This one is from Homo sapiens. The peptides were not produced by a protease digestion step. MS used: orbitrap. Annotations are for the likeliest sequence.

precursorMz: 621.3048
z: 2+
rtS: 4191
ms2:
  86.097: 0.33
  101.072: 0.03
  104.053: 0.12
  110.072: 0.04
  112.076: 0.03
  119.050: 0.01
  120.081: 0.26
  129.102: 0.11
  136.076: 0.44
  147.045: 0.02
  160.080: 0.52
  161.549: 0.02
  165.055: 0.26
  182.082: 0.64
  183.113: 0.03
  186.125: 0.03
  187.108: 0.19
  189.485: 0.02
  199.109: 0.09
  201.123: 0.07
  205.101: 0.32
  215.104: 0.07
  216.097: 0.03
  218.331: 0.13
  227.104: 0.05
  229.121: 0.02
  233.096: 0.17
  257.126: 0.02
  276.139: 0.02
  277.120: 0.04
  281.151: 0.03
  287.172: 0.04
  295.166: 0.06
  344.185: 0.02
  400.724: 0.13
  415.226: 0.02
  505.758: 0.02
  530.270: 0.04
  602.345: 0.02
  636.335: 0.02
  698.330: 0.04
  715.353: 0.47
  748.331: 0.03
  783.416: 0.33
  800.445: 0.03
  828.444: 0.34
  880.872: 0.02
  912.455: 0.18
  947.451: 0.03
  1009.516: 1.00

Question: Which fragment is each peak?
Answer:
mz,ion
182.082,y1
295.166,y2
783.416,y6
912.455,y7
1009.516,y8
233.096,b2
947.451,b8
205.101,a2
199.109,int TP
227.104,int PE
277.120,int EF
530.270,int PEFR
715.353,int PEFRNA
86.097,imm. L/I
104.053,imm. M
120.081,imm. F
136.076,imm. Y

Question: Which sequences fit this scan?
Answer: MTPEFRNALY [99%]

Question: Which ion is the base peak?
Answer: The ion y8 gives the peak at m/z 1009.516; it corresponds to the last 8 residues (PEFRNALY), charge 1+.

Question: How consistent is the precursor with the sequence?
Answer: Theory gives m/z 621.3028; the error is then +3.2 ppm.